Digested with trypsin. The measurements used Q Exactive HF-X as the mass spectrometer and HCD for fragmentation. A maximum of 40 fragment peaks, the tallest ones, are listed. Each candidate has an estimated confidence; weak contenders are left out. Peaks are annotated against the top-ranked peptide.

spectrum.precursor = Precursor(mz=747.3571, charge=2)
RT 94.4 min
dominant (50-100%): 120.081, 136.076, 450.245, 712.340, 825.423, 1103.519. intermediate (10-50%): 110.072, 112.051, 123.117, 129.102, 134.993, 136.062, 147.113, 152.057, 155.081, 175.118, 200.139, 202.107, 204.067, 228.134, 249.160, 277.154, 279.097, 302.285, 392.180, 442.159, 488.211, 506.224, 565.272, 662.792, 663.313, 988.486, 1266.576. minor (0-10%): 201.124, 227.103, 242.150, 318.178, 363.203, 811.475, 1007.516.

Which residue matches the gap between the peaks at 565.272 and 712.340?
The match is phenylalanine (F): gap 147.068, residue mass 147.068.

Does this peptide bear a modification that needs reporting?
None.

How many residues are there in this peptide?
Residue count: 13.

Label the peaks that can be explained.
| m/z | ion |
|---|---|
| 175.118 | y1 |
| 450.245 | y4 |
| 565.272 | y5 |
| 712.340 | y6 |
| 825.423 | y7 |
| 988.486 | y8 |
| 1103.519 | y9 |
| 1266.576 | y10 |
| 228.134 | b3 |
| 506.224 | b5 |
| 488.211 | b5-H2O |
| 200.139 | a3 |
| 249.160 | internal IY-CO |
| 277.154 | internal IY |
| 279.097 | internal YD |
| 392.180 | internal IYD |
| 442.159 | internal YDY |
| 120.081 | imm. F |
| 136.076 | imm. Y |

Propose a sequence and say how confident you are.
GGIYDYLFDGFAR
Confidence: 99%
Alternative assignments: none

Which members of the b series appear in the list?
b3 and b5.

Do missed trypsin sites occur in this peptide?
No missed sites.

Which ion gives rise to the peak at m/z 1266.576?
You are looking at y10 at m/z 1266.576, which corresponds to the last 10 residues (YDYLFDGFAR), charge 1+.

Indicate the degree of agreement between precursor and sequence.
Calc. m/z 747.3566, error +0.6 ppm.